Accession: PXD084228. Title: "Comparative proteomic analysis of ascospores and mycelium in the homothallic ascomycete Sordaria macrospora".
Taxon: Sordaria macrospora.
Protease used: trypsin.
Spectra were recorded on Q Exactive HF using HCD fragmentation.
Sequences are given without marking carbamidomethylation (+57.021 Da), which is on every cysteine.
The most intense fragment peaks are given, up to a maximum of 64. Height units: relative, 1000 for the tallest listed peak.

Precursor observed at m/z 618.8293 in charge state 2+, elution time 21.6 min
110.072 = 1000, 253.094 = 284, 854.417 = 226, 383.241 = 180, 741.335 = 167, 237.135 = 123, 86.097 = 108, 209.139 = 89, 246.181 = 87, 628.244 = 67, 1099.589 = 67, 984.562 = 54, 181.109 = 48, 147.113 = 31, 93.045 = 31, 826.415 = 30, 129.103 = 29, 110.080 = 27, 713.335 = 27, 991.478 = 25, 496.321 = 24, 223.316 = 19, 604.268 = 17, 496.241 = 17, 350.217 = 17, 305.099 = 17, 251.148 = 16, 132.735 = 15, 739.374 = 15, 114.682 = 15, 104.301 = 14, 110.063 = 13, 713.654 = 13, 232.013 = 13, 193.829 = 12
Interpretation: HDGGFNIIHVK, very high, 99%
Mods: none | Mass error: +2.4 ppm | Share of listed intensity explained: 90% | Backbone bonds with an ion: 7 of 10 | Residues whose order the peaks leave open: G3-N6
Annotation: 110.072 is imm. H | 253.094 is b2 | 854.417 is b8 | 383.241 is y3 | 741.335 is b7 | 237.135 is internal HV | 86.097 is imm. L/I | 209.139 is internal HV-CO | 246.181 is y2 | 628.244 is b6 | 1099.589 is y10 | 984.562 is y9 | 147.113 is y1 | 129.103 is y1-H2O | 713.335 is a7 | 991.478 is b9 | 496.321 is y4 | 496.241 is b9 2+ | 350.217 is internal IHV | 251.148 is internal IH